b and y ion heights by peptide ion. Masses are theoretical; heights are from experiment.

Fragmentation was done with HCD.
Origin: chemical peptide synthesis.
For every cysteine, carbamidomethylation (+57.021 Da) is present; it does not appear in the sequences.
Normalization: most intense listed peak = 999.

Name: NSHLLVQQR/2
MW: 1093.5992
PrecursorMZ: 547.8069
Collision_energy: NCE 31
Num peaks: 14
175.119 90 y1
202.082 40 b2
303.178 60 y2
339.141 380 b3
431.236 200 y3
447.269 929 y7^2
452.225 200 b4
490.785 170 y8^2
530.305 450 y4
565.309 100 b5
643.389 999 y5
664.378 50 b6
756.473 909 y6
893.532 160 y7

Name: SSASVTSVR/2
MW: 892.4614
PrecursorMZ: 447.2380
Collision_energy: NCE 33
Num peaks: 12
175.071 270 b2
175.119 320 y1
246.108 70 b3
274.187 40 y2
281.171 10 y5^2
333.140 40 b4
361.219 180 y3
462.267 959 y4
561.336 460 y5
648.367 999 y6
719.405 669 y7
806.437 50 y8

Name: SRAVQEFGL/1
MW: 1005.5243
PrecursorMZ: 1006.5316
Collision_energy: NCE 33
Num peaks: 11
189.123 161 y2
244.140 387 b2
315.178 210 b3
336.192 193 y3
414.246 403 b4
542.305 322 b5
593.293 129 y5
671.347 999 b6
692.361 97 y6
818.416 193 b7
875.437 306 b8

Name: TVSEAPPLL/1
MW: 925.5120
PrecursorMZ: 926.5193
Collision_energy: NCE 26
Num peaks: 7
342.239 20 y3
439.292 999 y4
488.235 20 b5
510.329 50 y5
585.288 20 b6
726.403 10 y7
795.425 30 b8

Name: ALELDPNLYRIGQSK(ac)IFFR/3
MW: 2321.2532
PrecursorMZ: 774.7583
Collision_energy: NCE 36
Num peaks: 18
175.119 60 y1
185.128 210 b2
314.171 80 b3
322.187 10 y2
469.256 20 y3
582.340 20 y4
647.375 20 y10^2
728.907 40 y11^2
785.449 40 y12^2
839.477 20 y6
842.470 50 y13^2
890.996 999 y14^2
948.510 50 y15^2
967.536 10 y7
1005.052 50 y16^2
1024.557 60 y8
1069.573 50 y17^2
1137.641 40 y9